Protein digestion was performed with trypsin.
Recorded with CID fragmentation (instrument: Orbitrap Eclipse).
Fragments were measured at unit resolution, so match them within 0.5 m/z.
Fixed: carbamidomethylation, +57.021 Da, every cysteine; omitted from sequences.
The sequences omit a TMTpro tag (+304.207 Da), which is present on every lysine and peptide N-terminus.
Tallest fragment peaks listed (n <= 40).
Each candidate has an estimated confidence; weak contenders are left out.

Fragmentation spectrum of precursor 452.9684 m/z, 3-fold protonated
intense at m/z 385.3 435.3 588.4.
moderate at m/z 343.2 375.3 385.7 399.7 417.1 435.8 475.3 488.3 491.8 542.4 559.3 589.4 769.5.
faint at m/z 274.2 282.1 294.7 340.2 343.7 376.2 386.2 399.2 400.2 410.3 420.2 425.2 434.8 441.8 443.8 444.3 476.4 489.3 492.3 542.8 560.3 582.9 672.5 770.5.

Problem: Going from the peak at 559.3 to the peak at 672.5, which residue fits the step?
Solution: Peak-to-peak difference 113.2; matches leucine or isoleucine (L/I), residue mass 113.1.

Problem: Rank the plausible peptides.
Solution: {"AVLPLALTVR": 0.99}

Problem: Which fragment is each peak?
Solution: 274.2 -> y2, 343.2 -> b4²⁺, 375.3 -> y3, 385.3 -> y7²⁺, 399.7 -> b5²⁺, 435.3 -> b6²⁺, 441.8 -> y8²⁺, 475.3 -> b2, 476.4 -> b2+i, 488.3 -> y4, 489.3 -> y4+i, 491.8 -> b7²⁺ or y9²⁺, 542.4 -> b8²⁺, 559.3 -> y5, 582.9 -> b9-H2O²⁺, 588.4 -> b3, 589.4 -> b3+i, 672.5 -> y6, 769.5 -> y7, 770.5 -> y7+i

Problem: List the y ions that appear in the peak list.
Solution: y2, y3, y4, y5, y6, y7 and y8.

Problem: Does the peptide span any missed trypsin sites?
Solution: Zero.

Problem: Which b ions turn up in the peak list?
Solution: b2, b3, b4, b5, b6 and b8.

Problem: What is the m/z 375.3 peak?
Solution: m/z 375.3 is identified as y3, representing the last 3 residues (TVR), charge 1+.